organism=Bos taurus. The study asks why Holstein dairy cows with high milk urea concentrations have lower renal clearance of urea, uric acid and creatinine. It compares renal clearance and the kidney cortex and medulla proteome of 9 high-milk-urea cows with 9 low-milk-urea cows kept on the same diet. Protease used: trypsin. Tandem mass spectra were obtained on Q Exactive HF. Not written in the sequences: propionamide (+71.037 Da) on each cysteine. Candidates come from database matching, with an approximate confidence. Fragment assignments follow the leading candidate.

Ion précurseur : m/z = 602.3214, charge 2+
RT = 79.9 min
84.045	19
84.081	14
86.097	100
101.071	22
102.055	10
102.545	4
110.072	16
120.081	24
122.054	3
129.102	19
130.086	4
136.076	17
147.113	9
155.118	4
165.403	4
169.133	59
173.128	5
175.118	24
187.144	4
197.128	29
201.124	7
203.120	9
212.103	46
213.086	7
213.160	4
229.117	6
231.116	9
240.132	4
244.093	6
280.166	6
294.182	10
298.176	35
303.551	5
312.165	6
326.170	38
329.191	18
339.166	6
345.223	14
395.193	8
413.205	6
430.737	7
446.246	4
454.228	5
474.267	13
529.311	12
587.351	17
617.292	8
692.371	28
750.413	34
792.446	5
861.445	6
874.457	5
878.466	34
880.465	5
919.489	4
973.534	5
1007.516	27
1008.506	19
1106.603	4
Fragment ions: E-H2O immonium (84.045), L/I immonium (86.097), E immonium (102.055), Y immonium (136.076), a2 (169.133), internal-SI-CO (173.128), y1 (175.118), b2 (197.128), internal-SI (201.124), internal-VE (229.117), a3 (298.176), y3-NH3 (312.165), b3 (326.170), y3 (329.191), b4-H2O (395.193), b4 (413.205), y8-H2O++ (430.737), y5 (529.311), y6 (692.371), y8-NH3 (861.445), y8 (878.466), y9 (1007.516)
Peptide call: PVESVYSIPGR
ID confidence: very strong, 99%
Lower-ranked matches: none close
Elemental formula: C54H86N14O17 | Share of listed intensity explained: 57% | Backbone bonds with an ion: 7 of 10 | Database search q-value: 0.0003 | From protein: Elongation factor Tu, mitochondrial (TUFM, P49410) | Species: Bos taurus | Peptide ends: one end was not made by the enzyme | Order taken from the database: P1-V2, S7-I8, P9-G10